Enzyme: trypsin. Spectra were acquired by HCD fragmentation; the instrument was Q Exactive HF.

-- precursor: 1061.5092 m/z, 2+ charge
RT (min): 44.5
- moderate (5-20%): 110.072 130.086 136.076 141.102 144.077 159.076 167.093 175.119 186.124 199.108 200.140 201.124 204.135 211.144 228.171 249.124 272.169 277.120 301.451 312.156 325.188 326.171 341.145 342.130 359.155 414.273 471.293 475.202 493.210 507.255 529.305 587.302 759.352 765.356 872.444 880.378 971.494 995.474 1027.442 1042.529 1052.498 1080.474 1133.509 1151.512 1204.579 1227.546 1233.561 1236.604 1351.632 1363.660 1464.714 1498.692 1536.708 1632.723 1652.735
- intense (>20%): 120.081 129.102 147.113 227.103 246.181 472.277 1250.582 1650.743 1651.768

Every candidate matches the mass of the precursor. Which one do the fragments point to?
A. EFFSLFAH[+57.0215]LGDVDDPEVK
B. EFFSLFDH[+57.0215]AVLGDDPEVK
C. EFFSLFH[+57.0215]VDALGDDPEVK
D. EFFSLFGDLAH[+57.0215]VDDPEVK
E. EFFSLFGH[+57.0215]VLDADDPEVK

Answer: B
Matched b and y ions per candidate: 8 for A, 17 for B, 12 for C, 9 for D and 8 for E.

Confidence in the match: high
Other possibilities: EFFSLFD[+57.0215]HAVLGDDPEVK (very low)
Ion assignments for the first candidate: 472.277 y4 | 246.181 y2 | 129.102 y1-H2O | 1650.743 b14 | 227.103 int. PE | 1250.582 b10 | 120.081 imm F | 147.113 y1 | 1151.512 b9 | 326.171 int. PEV | 1052.498 precursor-H2O++ | 872.444 y8 | 277.120 b2 | 759.352 y7 | 1080.474 b8 | 249.124 a2 | 587.302 y5 | 1363.660 b11 | 1042.529 y10 | 493.210 b4-H2O | 130.086 y1-NH3 | 342.130 int. DPE | 199.108 int. PE-CO | 1351.632 y12 | 201.124 int. SL | 1632.723 b14-H2O | 1133.509 b9-H2O | 1236.604 y11 | 971.494 y9 | 228.171 y2-H2O | 110.072 imm H | 1498.692 y13